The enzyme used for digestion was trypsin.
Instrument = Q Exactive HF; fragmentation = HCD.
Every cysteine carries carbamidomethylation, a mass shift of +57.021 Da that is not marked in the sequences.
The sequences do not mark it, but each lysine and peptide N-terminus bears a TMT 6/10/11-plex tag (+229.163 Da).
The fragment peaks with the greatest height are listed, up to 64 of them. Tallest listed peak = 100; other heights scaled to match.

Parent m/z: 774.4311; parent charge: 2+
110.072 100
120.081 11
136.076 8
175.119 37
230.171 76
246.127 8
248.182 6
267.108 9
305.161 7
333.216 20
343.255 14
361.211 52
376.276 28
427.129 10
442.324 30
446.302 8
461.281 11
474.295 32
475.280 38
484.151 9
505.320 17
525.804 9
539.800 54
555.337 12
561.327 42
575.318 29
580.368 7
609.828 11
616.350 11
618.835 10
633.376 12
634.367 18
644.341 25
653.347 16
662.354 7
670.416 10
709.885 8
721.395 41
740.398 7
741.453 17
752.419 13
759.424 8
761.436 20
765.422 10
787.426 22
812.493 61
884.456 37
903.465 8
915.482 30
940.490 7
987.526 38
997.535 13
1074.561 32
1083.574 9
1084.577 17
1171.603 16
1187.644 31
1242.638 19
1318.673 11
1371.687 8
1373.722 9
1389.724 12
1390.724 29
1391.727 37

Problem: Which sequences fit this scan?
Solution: MLSPEQPTIFR
Probability correct: 99%

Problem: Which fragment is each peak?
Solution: y1 175.119; y5 633.376; y6 761.436; y8 987.526; y9 1074.561; y10 1187.644; b1 361.211; b2 474.295; b3 561.327; b5 787.426; b6 915.482; y2-NH3 305.161; y5-NH3 616.350; a1 333.216; a2 446.302; a5 759.424; precursor-H2O++ 765.422; Imm-F 120.081; cleaved tag 230.171

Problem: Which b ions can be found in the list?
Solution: b1, b2, b3, b5 and b6.